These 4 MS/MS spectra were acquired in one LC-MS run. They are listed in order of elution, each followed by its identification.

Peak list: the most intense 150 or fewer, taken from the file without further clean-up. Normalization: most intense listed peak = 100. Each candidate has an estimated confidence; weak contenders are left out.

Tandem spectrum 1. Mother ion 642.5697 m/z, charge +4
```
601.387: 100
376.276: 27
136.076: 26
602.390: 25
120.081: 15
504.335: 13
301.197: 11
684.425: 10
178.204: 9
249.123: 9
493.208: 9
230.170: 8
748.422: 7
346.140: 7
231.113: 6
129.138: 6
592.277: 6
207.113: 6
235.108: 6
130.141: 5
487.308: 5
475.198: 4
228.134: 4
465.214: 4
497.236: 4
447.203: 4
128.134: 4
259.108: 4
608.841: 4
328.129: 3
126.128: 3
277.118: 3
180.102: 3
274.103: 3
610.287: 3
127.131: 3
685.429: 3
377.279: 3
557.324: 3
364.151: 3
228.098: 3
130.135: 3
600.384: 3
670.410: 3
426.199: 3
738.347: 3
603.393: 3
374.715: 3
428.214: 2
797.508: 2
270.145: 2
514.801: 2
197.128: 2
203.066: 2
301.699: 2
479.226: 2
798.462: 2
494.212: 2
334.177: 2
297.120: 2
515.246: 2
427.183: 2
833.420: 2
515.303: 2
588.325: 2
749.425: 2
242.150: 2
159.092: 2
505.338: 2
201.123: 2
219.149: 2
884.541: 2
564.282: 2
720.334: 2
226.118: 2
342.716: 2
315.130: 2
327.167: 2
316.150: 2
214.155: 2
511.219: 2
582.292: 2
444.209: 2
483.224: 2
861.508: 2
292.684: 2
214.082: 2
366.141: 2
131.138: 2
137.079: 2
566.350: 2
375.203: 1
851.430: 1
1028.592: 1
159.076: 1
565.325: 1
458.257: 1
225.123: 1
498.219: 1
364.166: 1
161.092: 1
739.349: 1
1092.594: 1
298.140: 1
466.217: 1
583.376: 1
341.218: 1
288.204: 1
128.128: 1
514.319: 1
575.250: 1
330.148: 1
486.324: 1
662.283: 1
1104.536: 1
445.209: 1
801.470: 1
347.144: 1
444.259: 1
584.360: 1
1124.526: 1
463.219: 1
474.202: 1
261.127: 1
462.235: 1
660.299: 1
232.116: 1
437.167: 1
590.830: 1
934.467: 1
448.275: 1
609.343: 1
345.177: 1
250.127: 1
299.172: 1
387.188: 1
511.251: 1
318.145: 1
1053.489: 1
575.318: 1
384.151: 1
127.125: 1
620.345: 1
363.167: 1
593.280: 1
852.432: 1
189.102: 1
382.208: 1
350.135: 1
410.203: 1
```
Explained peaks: y1 +K(tmt) (376.276), y2 +Q (504.335), y3 +P (601.387), y3^2+ (301.197), y4 +M(ox) (748.422), y4^2+ (374.715), y5 +L (861.508), y8 +GSS (1092.594), b2 +EF (277.118), b3 +S (364.151), b4 +F (511.219), b5 +V (610.287), b6 +Q (738.347), b7 +L (851.430), b9 +SD (1053.489), b10 +A (1124.526), y2-H2O (486.324), y2-NH3 (487.308), y3-H2O (583.376), y3-NH3 (584.360), y3-NH3^2+ (292.684), y4-CH4SO (684.425), y4-CH4SO^2+ (342.716), y5-CH4SO (797.508), y6-CH4SO (884.541), y8-CH4SO (1028.592), y9-H2O^2+ (588.325), b2-H2O (259.108), b3-H2O (346.140), b4-H2O (493.208), b5-H2O (592.277), b6-H2O (720.334), b7-H2O (833.420), a2 (249.123), a4 (483.224), a5 (582.292), internal-TG (159.076), internal-LS (201.123), internal-SD (203.066), internal-FS-CO (207.113), internal-QL-CO (214.155), internal-PQ (226.118), internal-VQ (228.134), internal-FS (235.108), internal-QL (242.150), internal-LM(ox) (261.127), internal-SDA (274.103), internal-LSD-H2O (298.140), internal-LSD (316.150), internal-SFV (334.177), internal-VQL (341.218), internal-GSSL (345.177), internal-DAY (350.135), internal-FVQ (375.203), internal-LSDA (387.188), internal-SDAY (437.167), internal-QLSD (444.209), internal-SLM(ox)P (445.209), internal-SFVQ (462.235), immonium F (120.081), immonium Y (136.076), intact tag (230.170), reporter (126.128), reporter (127.125), reporter (127.131), reporter (128.128), reporter (128.134), reporter (129.138), reporter (130.135), reporter (130.141), reporter (131.138), immonium Y M+1 (137.079), a2 M+1 (250.127), y3^2+ M+1 (301.699), b3-H2O M+1 (347.144), y1 M+1 (377.279), b4-H2O M+1 (494.212), y2 M+1 (505.338), b5-H2O M+1 (593.280), y3 M+1 (602.390), y3 M+2 (603.393), y4-CH4SO M+1 (685.429), b6 M+1 (739.349), y4 M+1 (749.425), b7 M+1 (852.432)
Sequences that fit:
1) EFSFVQLSDAYSTGSSLM(ox)PQK(tmt): 99%
Bonds covered: 14 of 20
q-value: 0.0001
Species: Mus musculus
Neutral mass: 2566.250 Da
Order taken from the database: E1-F2, S8-D9, Y11-T13, G14-S16

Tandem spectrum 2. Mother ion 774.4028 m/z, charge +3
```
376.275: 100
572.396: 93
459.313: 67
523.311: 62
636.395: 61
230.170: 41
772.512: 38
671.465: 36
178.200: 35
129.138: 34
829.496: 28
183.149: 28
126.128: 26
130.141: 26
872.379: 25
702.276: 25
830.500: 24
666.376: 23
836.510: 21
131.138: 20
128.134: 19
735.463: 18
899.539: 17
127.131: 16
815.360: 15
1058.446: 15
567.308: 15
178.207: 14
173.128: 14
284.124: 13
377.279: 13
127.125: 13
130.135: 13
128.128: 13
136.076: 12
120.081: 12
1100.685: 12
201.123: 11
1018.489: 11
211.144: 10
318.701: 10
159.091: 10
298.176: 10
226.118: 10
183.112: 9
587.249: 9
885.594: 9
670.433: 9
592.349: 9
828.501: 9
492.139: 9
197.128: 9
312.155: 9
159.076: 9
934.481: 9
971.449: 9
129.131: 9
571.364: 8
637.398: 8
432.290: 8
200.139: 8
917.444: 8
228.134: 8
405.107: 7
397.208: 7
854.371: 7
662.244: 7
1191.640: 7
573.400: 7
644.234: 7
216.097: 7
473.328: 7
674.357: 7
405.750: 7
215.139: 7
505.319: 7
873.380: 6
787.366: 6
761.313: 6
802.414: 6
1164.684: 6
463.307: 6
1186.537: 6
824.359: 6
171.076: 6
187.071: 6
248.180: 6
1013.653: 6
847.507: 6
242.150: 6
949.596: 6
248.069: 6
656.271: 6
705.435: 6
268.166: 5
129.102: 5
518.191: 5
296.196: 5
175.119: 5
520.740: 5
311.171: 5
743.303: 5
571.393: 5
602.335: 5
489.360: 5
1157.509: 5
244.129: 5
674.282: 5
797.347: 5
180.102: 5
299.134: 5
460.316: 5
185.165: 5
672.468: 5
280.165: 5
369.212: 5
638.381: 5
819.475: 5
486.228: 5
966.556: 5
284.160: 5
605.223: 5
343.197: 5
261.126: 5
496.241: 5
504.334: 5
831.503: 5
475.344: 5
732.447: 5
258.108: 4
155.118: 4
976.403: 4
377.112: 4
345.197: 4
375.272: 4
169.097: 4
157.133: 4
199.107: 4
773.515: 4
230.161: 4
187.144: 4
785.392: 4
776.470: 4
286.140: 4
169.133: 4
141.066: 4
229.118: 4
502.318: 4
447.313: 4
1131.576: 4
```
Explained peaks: y1 +K(tmt) (376.275), y2 +M(ox) (523.311), y3 +L (636.395), y3^2+ (318.701), y4 +V (735.463), y5 +T (836.510), y6 +L (949.596), y9 +SGA (1164.684), b2 +GE (187.071), b3 +P (284.124), b4 +I (397.208), b10 (1058.446), b11 +V (1157.509), y2-CH4SO (459.313), y3-CH4SO (572.396), y4-CH4SO (671.465), y5-CH4SO (772.512), y6-CH4SO (885.594), y8-CH4SO (1013.653), y9-CH4SO (1100.685), a2 (159.076), a4 (369.212), internal-SGA (216.097), internal-GVS-H2O (226.118), internal-GAL (242.150), internal-GVS (244.129), internal-PIS-H2O (280.165), internal-DLG (286.140), internal-PIS (298.176), internal-GALT (343.197), internal-SC(cam)E (377.112), internal-C(cam)ED (405.107), internal-SC(cam)ED (492.139), internal-C(cam)EDL (518.191), internal-PISC(cam)E (587.249), internal-PISC(cam)ED (702.276), intact tag (230.170), reporter (126.128), reporter (127.125), reporter (127.131), reporter (128.128), reporter (128.134), reporter (129.131), reporter (129.138), reporter (130.135), reporter (130.141), reporter (131.138), y1 M+1 (377.279), y2-CH4SO M+1 (460.316), y3-CH4SO M+1 (573.400), y3 M+1 (637.398), y4-CH4SO M+1 (672.468), y5-CH4SO M+1 (773.515)
Sequences that fit:
1) GEPISC(cam)EDLGVSGALTVLM(ox)K(tmt): 99%
Bonds covered: 11 of 19
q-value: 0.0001
Species: Mus musculus
Neutral mass: 2320.187 Da
Order taken from the database: G1-E2, S5-G10, S12-A14

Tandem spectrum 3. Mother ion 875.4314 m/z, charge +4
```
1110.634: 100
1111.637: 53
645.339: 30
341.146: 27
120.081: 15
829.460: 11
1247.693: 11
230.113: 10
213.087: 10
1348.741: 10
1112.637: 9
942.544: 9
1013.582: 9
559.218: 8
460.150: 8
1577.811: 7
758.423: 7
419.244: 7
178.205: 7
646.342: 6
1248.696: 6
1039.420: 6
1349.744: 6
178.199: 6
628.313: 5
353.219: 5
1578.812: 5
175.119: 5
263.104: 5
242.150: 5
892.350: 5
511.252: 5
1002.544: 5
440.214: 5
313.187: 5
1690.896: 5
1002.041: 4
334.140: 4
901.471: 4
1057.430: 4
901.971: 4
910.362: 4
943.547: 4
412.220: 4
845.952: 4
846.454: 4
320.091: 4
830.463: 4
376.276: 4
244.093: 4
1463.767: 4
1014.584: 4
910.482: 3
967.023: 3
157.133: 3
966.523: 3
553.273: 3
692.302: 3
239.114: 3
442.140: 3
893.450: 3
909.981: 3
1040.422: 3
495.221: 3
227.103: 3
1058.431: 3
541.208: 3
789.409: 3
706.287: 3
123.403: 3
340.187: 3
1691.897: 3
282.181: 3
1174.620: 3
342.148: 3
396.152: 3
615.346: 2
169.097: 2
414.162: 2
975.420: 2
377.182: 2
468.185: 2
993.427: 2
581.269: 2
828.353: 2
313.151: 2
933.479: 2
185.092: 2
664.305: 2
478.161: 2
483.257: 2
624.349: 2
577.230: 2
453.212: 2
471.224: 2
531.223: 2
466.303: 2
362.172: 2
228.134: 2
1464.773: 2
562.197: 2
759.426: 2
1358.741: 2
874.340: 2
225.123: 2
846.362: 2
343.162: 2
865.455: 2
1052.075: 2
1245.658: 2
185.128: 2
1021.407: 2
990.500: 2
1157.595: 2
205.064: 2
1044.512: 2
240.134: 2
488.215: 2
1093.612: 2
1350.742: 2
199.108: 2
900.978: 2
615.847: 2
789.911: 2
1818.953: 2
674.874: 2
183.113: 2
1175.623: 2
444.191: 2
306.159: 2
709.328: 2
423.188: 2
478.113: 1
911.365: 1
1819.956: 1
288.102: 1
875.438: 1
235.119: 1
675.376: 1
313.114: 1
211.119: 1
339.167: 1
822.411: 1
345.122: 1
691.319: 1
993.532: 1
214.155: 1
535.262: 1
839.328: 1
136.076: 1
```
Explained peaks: y1 +R (175.119), y2 +M (306.159), y3 +L (419.244), y5 +PE (645.339), y6 +I (758.423), y7 +A (829.460), y8 +L (942.544), y9 +A (1013.582), y10 +P (1110.634), y11 +H (1247.693), y11^2+ (624.349), y12 +T (1348.741), y12^2+ (674.874), y13 +D (1463.767), y14 +N (1577.811), y14^2+ (789.409), y15 +L (1690.896), y15^2+ (845.952), y16 +Q (1818.953), y16^2+ (909.981), y17^2+ +I (966.523), y18^2+ +A (1002.041), b3 +DGM(ox) (320.091), b5 +GT (478.161), b6 +V (577.230), b8 +FD (839.328), b9 +A (910.362), b10 +F (1057.430), y5-NH3 (628.313), y10-NH3 (1093.612), y11-H2O^2+ (615.346), y16-H2O^2+ (900.978), y16-NH3^2+ (901.471), y18-NH3^2+ (993.532), b4-CH4SO (313.114), b5-CH4SO (414.162), b5-H2O (460.150), b6-H2O (559.218), b7-H2O (706.287), b9-CH4SO (846.362), b9-H2O (892.350), b10-CH4SO (993.427), b10-H2O (1039.420), internal-AI-CO (157.133), internal-PA (169.097), internal-PD-CO (185.092), internal-AI (185.128), internal-PE-CO (199.108), internal-GM(ox) (205.064), internal-TH-CO (211.119), internal-PD (213.087), internal-IQ-CO (214.155), internal-PE (227.103), internal-QV (228.134), internal-HP (235.119), internal-TH (239.114), internal-IQ (242.150), internal-DQ (244.093), internal-FD (263.104), internal-PAL (282.181), internal-AIQ (313.187), internal-FDA (334.140), internal-IPE (340.187), internal-PDQ (341.146), internal-DQV (343.162), internal-PALA (353.219), internal-VFD (362.172), internal-PDQV (440.214), internal-PALAI (466.303), internal-NDTH (468.185), internal-PELM (471.224), internal-FPDQ (488.215), internal-PDQVA (511.252), immonium F (120.081), internal-PDQ M+1 (342.148), y11-H2O^2+ M+1 (615.847), y5 M+1 (646.342), y12^2+ M+1 (675.376), y6 M+1 (759.426), y14^2+ M+1 (789.911), y7 M+1 (830.463), y15^2+ M+1 (846.454), y16-NH3^2+ M+1 (901.971), y16^2+ M+1 (910.482), b9 M+1 (911.365), y8 M+1 (943.547), y17^2+ M+1 (967.023), y18^2+ M+1 (1002.544), y9 M+1 (1014.584), b10-H2O M+1 (1040.422), b10 M+1 (1058.431), y10 M+1 (1111.637), y10 M+2 (1112.637), y11 M+1 (1248.696), y12 M+1 (1349.744), y12 M+2 (1350.742), y13 M+1 (1464.773), y14 M+1 (1578.812), y15 M+1 (1691.897), y16 M+1 (1819.956)
Sequences that fit:
1) DGM(ox)GTVFDAFPDQVAIQLNDTHPALAIPELMR: 99%
Bonds covered: 23 of 31
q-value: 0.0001
Species: Mus musculus
Neutral mass: 3497.696 Da
Order taken from the database: D1-M3, G4-T5, F7-D8, P11-V14, P28-E29

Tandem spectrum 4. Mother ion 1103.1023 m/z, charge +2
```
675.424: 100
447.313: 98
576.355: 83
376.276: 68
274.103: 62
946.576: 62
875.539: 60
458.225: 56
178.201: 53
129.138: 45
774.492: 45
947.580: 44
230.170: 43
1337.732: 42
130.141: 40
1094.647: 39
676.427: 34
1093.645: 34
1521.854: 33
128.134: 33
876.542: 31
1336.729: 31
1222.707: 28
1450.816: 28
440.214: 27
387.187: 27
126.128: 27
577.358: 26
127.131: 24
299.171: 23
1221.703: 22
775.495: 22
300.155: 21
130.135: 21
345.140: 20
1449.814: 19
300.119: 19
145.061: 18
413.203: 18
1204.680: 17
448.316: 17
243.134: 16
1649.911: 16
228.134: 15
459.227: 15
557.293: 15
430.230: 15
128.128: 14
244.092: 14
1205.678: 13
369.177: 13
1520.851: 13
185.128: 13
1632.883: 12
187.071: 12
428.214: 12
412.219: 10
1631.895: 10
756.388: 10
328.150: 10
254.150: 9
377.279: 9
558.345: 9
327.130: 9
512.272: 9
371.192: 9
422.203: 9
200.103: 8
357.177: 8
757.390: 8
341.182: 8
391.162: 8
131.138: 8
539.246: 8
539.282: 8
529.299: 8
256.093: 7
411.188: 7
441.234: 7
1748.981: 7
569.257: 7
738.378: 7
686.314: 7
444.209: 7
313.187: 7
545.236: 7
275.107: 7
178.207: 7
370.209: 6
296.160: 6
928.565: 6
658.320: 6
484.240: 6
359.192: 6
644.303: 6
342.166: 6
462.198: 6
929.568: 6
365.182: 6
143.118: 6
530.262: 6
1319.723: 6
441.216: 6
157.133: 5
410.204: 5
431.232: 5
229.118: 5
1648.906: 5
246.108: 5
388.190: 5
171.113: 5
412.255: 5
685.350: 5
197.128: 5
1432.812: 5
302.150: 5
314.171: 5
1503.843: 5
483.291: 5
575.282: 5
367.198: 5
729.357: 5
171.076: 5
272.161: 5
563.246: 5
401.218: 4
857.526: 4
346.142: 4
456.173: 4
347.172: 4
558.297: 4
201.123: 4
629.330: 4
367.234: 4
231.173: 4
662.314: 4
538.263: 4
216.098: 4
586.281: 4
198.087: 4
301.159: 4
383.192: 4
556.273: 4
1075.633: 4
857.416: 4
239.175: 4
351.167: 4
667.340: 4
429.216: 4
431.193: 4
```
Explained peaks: y1 +K(tmt) (376.276), y2 +A (447.313), y3 +E (576.355), y4 +V (675.424), y5 +V (774.492), y6 +T (875.539), y7 +A (946.576), y8 +F (1093.645), y9 +Q (1221.703), y10 +D (1336.729), y11 +L (1449.814), y12 +A (1520.851), y13 +Q (1648.906), b2 +SG (145.061), b3 +E (274.103), b4 +L (387.187), b5 +A (458.225), b6 +V (557.293), b7 +Q (685.350), b8 +A (756.388), y3-H2O (558.345), y6-H2O (857.526), y7-H2O (928.565), y8-H2O (1075.633), y9-NH3 (1204.680), y13-NH3 (1631.895), b3-H2O (256.093), b4-H2O (369.177), b5-H2O (440.214), b6-H2O (539.282), b7-H2O (667.340), b8-H2O (738.378), a3 (246.108), a4 (359.192), a5 (430.230), a6 (529.299), internal-AV-CO (143.118), internal-LA-CO (157.133), internal-AV (171.113), internal-LA (185.128), internal-GE (187.071), internal-QA (200.103), internal-TV (201.123), internal-DQ-CO (216.098), internal-VQ (228.134), internal-LD (229.118), internal-EL (243.134), internal-DQ (244.092), internal-ATV-H2O (254.150), internal-ATV (272.161), internal-ELA-H2O (296.160), internal-AVQ (299.171), internal-GEL (300.155), internal-QAL (313.187), internal-ELA (314.171), internal-QFA (347.172), internal-LDQ (357.177), internal-AVQA (370.209), internal-GELA (371.192), internal-DQF (391.162), internal-LAVQ (412.255), internal-QALD (428.214), internal-DQFA (462.198), intact tag (230.170), reporter (126.128), reporter (127.131), reporter (128.128), reporter (128.134), reporter (129.138), reporter (130.135), reporter (130.141), reporter (131.138), intact tag M+1 (231.173), b3 M+1 (275.107), internal-GEL M+1 (301.159), y1 M+1 (377.279), b4 M+1 (388.190), internal-QALD M+1 (429.216), a5 M+1 (431.232), b5-H2O M+1 (441.216), y2 M+1 (448.316), b5 M+1 (459.227), b6 M+1 (558.297), y3 M+1 (577.358), y4 M+1 (676.427), b8 M+1 (757.390), y5 M+1 (775.495), y6 M+1 (876.542), y7-H2O M+1 (929.568), y7 M+1 (947.580), y8 M+1 (1094.647), y9-NH3 M+1 (1205.678), y9 M+1 (1222.707), y10 M+1 (1337.732), y11 M+1 (1450.816)
Sequences that fit:
1) SGELAVQALDQFATVVEAK(tmt): 99%
Bonds covered: 17 of 18
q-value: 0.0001
Species: Mus musculus
Neutral mass: 2204.190 Da
Order taken from the database: S1-G2

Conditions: Taxon: Mus musculus. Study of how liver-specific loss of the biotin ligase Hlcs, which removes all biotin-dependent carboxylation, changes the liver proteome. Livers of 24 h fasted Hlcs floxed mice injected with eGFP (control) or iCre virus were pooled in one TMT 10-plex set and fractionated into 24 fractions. Experimental condition: run type: fraction series; material: liver; genotype: Hlcs floxed; time: 24 h fasted; tmt mix: eGFP-injected control and iCre-injected Hlcs liver knockout; fraction: 1. For digestion, trypsin was used. How were the spectra acquired? On Orbitrap Fusion Lumos, using HCD.